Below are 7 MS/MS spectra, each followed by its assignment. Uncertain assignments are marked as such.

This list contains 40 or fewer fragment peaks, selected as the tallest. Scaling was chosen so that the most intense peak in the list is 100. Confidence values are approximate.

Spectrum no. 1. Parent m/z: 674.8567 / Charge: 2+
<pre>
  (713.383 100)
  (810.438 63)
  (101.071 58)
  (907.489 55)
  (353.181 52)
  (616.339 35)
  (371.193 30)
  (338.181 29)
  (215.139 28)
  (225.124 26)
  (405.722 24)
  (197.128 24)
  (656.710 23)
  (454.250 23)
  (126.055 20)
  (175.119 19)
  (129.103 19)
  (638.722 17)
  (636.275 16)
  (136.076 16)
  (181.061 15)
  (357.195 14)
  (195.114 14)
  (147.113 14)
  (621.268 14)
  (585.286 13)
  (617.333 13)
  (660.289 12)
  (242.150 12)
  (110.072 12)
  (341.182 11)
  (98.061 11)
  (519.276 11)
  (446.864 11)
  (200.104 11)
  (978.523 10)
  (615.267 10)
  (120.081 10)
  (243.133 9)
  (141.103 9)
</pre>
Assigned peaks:
  147.113 y1 +K
  519.276 y5
  713.383 y7 +PP
  357.195 y7^2+
  810.438 y8 +P
  405.722 y8^2+
  907.489 y9 +P
  454.250 y9^2+
  978.523 y10 +A
  243.133 b2 +EL
  371.193 b3 +Q
  129.103 y1-H2O
  225.124 b2-H2O
  353.181 b3-H2O
  215.139 a2
  195.114 internal-PP
  200.104 internal-QA
  242.150 internal-LQ
  101.071 Imm-Q
ID: ELQAPPPPPSSTK, 0.99
Mods: none
Calculated monoisotopic mass: 1347.7034 Da
Precursor error: -3.4 ppm
Matched intensity: 63%
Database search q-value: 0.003

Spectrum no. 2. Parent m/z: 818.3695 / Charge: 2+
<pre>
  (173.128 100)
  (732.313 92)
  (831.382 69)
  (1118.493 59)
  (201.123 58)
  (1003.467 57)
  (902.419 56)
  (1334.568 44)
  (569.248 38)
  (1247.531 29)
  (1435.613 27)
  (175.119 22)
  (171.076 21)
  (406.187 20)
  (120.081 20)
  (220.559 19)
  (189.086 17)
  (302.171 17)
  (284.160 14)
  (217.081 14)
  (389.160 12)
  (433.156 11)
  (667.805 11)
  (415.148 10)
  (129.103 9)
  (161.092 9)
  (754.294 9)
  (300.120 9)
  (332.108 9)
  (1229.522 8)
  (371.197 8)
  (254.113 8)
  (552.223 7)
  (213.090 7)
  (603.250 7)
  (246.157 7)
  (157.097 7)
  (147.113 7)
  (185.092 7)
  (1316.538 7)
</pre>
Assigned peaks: none made
ID: no confident match

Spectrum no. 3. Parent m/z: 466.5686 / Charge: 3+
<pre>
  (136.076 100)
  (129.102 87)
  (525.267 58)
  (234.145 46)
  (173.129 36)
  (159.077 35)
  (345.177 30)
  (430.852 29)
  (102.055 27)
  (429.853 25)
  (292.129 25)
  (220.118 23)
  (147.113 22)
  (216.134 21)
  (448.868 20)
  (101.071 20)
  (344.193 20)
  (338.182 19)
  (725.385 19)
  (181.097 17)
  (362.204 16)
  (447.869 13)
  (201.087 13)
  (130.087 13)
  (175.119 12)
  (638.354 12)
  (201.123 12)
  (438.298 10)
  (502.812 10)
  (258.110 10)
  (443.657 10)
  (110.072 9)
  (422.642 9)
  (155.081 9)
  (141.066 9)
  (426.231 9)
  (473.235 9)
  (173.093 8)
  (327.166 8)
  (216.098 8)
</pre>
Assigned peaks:
  147.113 y1 +K
  234.145 y2 +S
  362.204 y3 +Q
  525.267 y4 +Y
  638.354 y5 +L
  725.385 y6 +S
  344.193 b3 +(+57.02)-SKA
  473.235 b4 +E
  129.102 y1-H2O
  130.087 y1-NH3
  216.134 y2-H2O
  345.177 y3-NH3
  173.093 y3-NH3^2+
  327.166 b3-NH3
  173.129 internal-SL-CO
  201.087 internal-AE
  201.123 internal-SL
  216.098 internal-QS
  292.129 internal-YQ
  101.071 Imm-Q
  102.055 Imm-E
  136.076 Imm-Y
ID: (+57.02)-SKAEAESLYQSK, 0.35; alternatively SKAE(+57.02)AESLYQSK, 0.30; alternatively something else, 0.35
The doubt is over which residue is modified.

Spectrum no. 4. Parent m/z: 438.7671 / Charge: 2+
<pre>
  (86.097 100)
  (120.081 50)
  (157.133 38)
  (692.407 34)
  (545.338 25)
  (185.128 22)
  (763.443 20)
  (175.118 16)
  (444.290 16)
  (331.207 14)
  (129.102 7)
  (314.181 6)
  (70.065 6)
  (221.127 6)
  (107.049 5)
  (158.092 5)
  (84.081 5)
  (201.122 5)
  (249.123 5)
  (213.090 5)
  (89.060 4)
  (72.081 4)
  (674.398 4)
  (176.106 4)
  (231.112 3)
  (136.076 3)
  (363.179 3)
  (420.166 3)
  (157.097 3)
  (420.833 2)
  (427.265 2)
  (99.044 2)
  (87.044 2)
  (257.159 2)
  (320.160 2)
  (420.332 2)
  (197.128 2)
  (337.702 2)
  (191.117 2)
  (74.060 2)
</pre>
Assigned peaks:
  175.118 y1 +R
  331.207 y3 +GV
  444.290 y4 +L
  545.338 y5 +T
  692.407 y6 +F
  763.443 y7 +A
  185.128 b2 +LA
  158.092 y1-NH3
  257.159 y2-NH3
  427.265 y4-NH3
  674.398 y6-H2O
  337.702 y6-H2O^2+
  157.133 a2
  129.102 internal-GV-CO
  157.097 internal-GV
  221.127 internal-FT-CO
  231.112 internal-FT-H2O
  249.123 internal-FT
  320.160 internal-AFT
  72.081 Imm-V
  74.060 Imm-T
  86.097 Imm-L/I
  120.081 Imm-F
ID: LAFTLGVR, 0.99
Mods: none
Calculated monoisotopic mass: 875.5229 Da
Precursor error: -3.7 ppm
Matched intensity: 86%
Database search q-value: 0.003

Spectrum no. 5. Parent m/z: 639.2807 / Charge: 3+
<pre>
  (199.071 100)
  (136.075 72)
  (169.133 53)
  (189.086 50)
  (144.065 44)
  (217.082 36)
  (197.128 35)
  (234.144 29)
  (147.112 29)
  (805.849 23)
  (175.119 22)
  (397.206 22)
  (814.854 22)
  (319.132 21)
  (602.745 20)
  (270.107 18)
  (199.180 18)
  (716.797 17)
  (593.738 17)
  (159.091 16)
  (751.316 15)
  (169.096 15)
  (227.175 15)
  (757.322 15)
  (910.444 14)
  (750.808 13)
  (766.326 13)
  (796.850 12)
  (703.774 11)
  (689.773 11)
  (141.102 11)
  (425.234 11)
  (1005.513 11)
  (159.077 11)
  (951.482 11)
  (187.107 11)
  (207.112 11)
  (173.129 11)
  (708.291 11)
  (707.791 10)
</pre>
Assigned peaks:
  147.112 y1 +K
  234.144 y2 +S
  397.206 y3 +Y
  602.745 y10^2+
  716.797 y12^2+ +LD
  766.326 y13^2+ +V
  814.854 y14^2+ +P
  217.082 b2 +DT
  593.738 y10-H2O^2+
  707.791 y12-H2O^2+
  708.291 y12-NH3^2+
  757.322 y13-H2O^2+
  805.849 y14-H2O^2+
  199.071 b2-H2O
  270.107 b3-H2O
  189.086 a2
  141.102 internal-AP-CO
  169.096 internal-AP
  169.133 internal-PV-CO
  197.128 internal-PV
  136.075 Imm-Y
ID: DTAPVLDSDGSYFIYSK and a calcium ion in place of two protons (+37.947 Da), position not fixed by the fragments, 0.90

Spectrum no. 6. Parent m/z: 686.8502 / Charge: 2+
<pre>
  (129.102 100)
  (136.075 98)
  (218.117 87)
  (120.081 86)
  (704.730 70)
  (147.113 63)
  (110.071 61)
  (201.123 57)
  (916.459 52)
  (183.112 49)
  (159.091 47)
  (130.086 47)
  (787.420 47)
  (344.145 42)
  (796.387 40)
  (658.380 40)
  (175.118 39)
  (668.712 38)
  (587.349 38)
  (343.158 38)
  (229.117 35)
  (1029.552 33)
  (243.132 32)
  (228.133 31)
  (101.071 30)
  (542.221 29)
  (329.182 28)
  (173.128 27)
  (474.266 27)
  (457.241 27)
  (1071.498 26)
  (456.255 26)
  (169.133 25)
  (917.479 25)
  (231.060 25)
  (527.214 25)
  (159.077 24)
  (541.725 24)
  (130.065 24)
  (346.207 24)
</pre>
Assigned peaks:
  147.113 y1 +K
  346.207 y3 +QA
  474.266 y4 +Q
  587.349 y5 +L
  658.380 y6 +A
  787.420 y7 +E
  916.459 y8 +E
  1029.552 y9 +L
  229.117 b2 +LN(+0.98)
  344.145 b3 +D
  129.102 y1-H2O
  130.086 y1-NH3
  329.182 y3-NH3
  456.255 y4-H2O
  457.241 y4-NH3
  201.123 a2
  101.071 Imm-Q
ID: LN(+0.98)DLEEALQQAK, 0.98
Mods: deamidation on N2
Calculated monoisotopic mass: 1371.6882 Da
Precursor error: -1.7 ppm
Matched intensity: 42%
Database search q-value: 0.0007

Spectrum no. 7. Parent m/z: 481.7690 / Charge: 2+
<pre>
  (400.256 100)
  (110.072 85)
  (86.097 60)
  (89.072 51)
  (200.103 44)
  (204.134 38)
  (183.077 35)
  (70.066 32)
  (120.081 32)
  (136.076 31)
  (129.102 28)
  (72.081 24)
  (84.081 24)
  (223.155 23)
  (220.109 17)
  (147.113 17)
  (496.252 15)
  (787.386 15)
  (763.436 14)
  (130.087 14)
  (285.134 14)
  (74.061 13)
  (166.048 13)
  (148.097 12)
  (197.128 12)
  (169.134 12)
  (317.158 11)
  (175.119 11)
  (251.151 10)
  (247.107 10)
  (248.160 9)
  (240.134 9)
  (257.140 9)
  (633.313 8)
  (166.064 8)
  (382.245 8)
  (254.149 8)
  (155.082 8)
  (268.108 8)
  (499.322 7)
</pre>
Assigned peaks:
  147.113 y1 +K
  204.134 y2 +G
  400.256 y4 +PV
  499.322 y5 +V
  763.436 y7 +YT
  200.103 b2 +AQ
  129.102 y1-H2O
  130.087 y1-NH3
  382.245 y4-H2O
  183.077 b2-NH3
  254.149 internal-PVG
  70.066 Imm-P
  72.081 Imm-V
  74.061 Imm-T
  84.081 Imm-K-NH3
  136.076 Imm-Y
ID: AQYTVPVGK, 0.99
Mods: none
Calculated monoisotopic mass: 961.5233 Da
Precursor error: +0.2 ppm
Matched intensity: 49%
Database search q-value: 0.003

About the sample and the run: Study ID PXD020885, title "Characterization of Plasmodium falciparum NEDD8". Sample species: Saccharomyces cerevisiae. Experimental condition: strain: BY4741; material: anti-HA immunoprecipitate of cell lysate; genotype: rub1 deletion expressing HA-tagged P. falciparum NEDD8; treatment: anti-HA immunoprecipitation; medium: YPD; extract: in-gel tryptic digest. The proteins underwent trypsin digestion. The instrument in this experiment was Q Exactive HF; ions were fragmented by HCD.